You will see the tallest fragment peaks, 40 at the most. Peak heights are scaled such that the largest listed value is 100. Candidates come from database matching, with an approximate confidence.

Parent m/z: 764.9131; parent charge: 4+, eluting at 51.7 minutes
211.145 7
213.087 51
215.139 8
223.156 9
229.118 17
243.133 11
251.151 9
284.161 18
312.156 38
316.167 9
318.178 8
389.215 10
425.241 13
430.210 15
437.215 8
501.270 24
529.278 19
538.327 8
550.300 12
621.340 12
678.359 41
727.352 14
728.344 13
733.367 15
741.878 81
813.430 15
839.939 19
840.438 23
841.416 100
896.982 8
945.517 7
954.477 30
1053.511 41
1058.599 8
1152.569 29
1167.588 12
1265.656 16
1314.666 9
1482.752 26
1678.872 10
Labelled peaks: y3 318.178, y4 389.215, y8 727.352, y10 954.477, y12 1167.588, y13 1314.666, y15 1482.752, y15++ 741.878, y17 1678.872, y17++ 839.939, b2 251.151, b4 437.215, b5 550.300, b6 621.340, b7 678.359, b8 841.416, b10 1053.511, b11 1152.569, b12 1265.656, b18++ 945.517, y15-NH3++ 733.367, a2 223.156, a8 813.430, internal LP 211.145, internal PD 213.087, internal DL 229.118, internal PDV 312.156, internal PAF 316.167, internal PDVL 425.241, internal PAFN 430.210, internal PAFNV 529.278, internal PDVLL 538.327, y17++ isotope 840.438
Likeliest peptide: HIADLAGYPDVLLPVPAFNVINGGSHAGNK
Confidence in the match: confident, 99%
Mods: none
Explained intensity: 89%
Cleavages seen: 17 of 29
Measured neutral mass: 3055.623 Da
Residues whose order the peaks leave open: H1-I2, A3-D4, P9-D10, P14-V15, P16-A17, N19-V20, I21-N22, G23-H26, G28-K30

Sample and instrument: Proteolysis: trypsin. Acquisition was done on Q Exactive HF.